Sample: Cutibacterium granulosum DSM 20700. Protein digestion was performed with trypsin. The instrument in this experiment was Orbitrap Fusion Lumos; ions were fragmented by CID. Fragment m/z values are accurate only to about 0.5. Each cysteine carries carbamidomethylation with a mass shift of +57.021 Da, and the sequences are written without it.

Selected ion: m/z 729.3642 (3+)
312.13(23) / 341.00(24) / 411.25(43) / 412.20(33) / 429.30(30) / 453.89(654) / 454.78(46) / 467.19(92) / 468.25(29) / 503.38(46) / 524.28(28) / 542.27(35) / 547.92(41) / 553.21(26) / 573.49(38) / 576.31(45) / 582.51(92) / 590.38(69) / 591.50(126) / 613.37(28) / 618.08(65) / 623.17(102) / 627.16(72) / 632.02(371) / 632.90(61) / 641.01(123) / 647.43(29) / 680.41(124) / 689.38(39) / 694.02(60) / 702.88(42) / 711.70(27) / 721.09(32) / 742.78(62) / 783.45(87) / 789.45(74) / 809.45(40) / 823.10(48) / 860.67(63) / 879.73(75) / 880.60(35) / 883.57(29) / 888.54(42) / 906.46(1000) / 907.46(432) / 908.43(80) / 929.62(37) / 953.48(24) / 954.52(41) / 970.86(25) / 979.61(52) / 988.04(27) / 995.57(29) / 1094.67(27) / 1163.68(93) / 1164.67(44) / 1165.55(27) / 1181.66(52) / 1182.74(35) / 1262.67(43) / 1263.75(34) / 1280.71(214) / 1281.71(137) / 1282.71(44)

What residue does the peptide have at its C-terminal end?
Arginine, written R.

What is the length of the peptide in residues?
Peptide length = 19 residues.

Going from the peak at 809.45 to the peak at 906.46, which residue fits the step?
The spacing comes out at 97.01. That corresponds to proline (P), residue mass 97.05.

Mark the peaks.
411.25 [b4-H2O], 429.30 [b4], 453.89 [y7^2], 467.19 [y3], 468.25 [y3 M+1], 547.92 [b10^2], 582.51 [b11-H2O^2], 591.50 [b11^2], 613.37 [b6], 632.02 [b12-H2O^2], 641.01 [b12^2], 680.41 [y5], 689.38 [b13^2], 809.45 [y6], 823.10 [y14^2], 888.54 [y7-H2O], 906.46 [y7], 907.46 [y7 M+1], 1094.67 [b10], 1163.68 [b11-H2O], 1164.67 [b11-H2O M+1], 1181.66 [b11], 1182.74 [b11 M+1], 1262.67 [b12-H2O], 1263.75 [b12-H2O M+1], 1280.71 [b12], 1281.71 [b12 M+1]

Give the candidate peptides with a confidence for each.
DLTVLAQHTDSVPENVYER, 0.99